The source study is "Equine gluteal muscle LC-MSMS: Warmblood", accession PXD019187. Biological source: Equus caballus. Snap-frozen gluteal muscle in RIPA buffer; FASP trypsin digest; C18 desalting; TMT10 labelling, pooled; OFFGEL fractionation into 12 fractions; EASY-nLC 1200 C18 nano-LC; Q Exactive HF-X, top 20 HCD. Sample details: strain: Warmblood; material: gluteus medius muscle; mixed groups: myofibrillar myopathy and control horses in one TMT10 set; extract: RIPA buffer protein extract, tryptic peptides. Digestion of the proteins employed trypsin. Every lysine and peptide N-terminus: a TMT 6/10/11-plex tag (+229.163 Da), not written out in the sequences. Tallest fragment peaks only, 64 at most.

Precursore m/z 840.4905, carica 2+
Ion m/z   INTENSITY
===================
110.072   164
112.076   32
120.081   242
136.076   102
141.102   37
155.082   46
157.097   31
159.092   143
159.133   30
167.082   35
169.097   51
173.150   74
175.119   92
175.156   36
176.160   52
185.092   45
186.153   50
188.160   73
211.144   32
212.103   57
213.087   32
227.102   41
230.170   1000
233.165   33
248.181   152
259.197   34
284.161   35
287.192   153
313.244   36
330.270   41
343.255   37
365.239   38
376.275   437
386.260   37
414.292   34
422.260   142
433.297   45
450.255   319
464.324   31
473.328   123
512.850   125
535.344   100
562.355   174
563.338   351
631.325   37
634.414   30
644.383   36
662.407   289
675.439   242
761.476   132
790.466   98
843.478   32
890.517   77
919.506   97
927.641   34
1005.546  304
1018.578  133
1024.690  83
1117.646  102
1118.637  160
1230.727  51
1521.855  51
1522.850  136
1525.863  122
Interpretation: GYIVVEDLWK, probability 99%
Monoisotopic mass: 1678.9700 Da | Share of listed intensity explained: 65%
Peak identities:
imm(Y)	136.076
imm(W)	159.092
cleaved tag	230.170
a1	259.197
b1	287.192
y1	376.275
a2	422.260
b2	450.255
a3	535.344
y2	562.355
b3	563.338
a4	634.414
b4	662.407
y3	675.439
b5	761.476
y4	790.466
b6	890.517
y5	919.506
b7	1005.546
y6	1018.578
y7	1117.646
b8	1118.637
y8	1230.727